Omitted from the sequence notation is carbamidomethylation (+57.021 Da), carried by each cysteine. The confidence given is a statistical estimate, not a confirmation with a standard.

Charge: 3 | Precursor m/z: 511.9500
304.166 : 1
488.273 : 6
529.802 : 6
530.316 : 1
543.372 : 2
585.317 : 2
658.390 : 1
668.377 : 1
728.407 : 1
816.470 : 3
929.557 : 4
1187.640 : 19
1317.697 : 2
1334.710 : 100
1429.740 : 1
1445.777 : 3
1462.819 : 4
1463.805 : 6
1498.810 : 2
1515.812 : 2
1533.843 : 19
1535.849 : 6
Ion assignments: 543.372 [y4]; 816.470 [y7]; 929.557 [y8]; 529.802 [y9²⁺]; 1187.640 [y10]; 1334.710 [y11]; 1462.819 [y12]; 488.273 [y12³⁺]; 728.407 [y6-NH3]; 585.317 [y10-H2O²⁺]; 1317.697 [y11-NH3]; 1445.777 [y12-NH3]; 1533.843 [parent]
Call: AKFEQ[Deamidated]LASDLVRR - very high
PTMs: deamidation on Q5
Matched intensity: 89%
Bond coverage: 7 of 12
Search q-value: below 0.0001
Taxon: Chryseobacterium nematophagum

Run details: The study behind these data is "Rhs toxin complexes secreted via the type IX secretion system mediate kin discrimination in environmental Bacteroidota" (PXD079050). Species: Chryseobacterium nematophagum. Sample details: material: culture supernatant (secreted proteins); genotype: wild type; time: overnight culture; extract: TCA precipitation. Protease for the digest: trypsin. Instrument of acquisition: timsTOF HT.